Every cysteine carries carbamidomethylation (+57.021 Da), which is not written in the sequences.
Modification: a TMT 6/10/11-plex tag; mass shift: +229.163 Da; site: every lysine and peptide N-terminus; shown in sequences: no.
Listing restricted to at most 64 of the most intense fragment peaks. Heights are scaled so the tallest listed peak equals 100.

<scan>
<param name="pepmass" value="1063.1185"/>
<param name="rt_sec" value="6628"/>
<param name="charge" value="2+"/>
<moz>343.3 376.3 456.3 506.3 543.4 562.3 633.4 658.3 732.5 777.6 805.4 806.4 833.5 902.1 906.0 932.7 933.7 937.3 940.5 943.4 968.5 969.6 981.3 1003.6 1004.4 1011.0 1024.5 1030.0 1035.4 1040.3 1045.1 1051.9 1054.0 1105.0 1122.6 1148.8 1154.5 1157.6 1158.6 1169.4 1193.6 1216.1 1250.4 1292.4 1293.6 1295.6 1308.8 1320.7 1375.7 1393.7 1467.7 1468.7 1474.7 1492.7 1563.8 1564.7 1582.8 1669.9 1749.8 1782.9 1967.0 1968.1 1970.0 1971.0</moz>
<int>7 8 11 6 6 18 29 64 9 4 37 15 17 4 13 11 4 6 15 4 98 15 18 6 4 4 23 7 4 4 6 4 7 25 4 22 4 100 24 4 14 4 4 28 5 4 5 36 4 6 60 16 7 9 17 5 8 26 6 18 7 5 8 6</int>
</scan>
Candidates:
1) LISDFYPGAVTVAWK (confidence 99%)
Chemical formula: C97[13C]8H159N19[15N]2O25; Theoretical neutral mass: 2124.2025 Da; Precursor mass error: +9.4 ppm; Intensity explained: 75%; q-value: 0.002; Termini: one end was not made by the enzyme; Stretches of unproven order: P7-G8
Annotation: {"b1": 343.3, "y1": 376.3, "b2": 456.3, "b3": 543.4, "y2": 562.3, "y3": 633.4, "b4": 658.3, "y4": 732.5, "a5": 777.6, "b5": 805.4, "b5 isotope": 806.4, "y5": 833.5, "y6": 932.7, "y6 isotope": 933.7, "a6": 940.5, "b6": 968.5, "b6 isotope": 969.6, "y7": 1003.6, "prec-H2O 2+": 1054.0, "b8": 1122.6, "y9": 1157.6, "y9 isotope": 1158.6, "b9": 1193.6, "y10": 1320.7, "b11-H2O": 1375.7, "b11": 1393.7, "y11": 1467.7, "y11 isotope": 1468.7, "b12-H2O": 1474.7, "b12": 1492.7, "b13": 1563.8, "y12": 1582.8, "y13": 1669.9, "b14": 1749.8, "y14": 1782.9}

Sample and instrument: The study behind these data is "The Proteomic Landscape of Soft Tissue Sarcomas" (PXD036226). The biological material was derived from Homo sapiens. Sample conditions: material: formalin-fixed paraffin-embedded tumour tissue; clinical group: soft tissue sarcoma; mixed: 10 sarcoma patient samples plus pooled reference; fraction: high-pH fraction 05. The proteins had been digested by trypsin. Acquired on Orbitrap Fusion Lumos with CID. Fragments were measured at unit resolution, so match them within 0.5 m/z.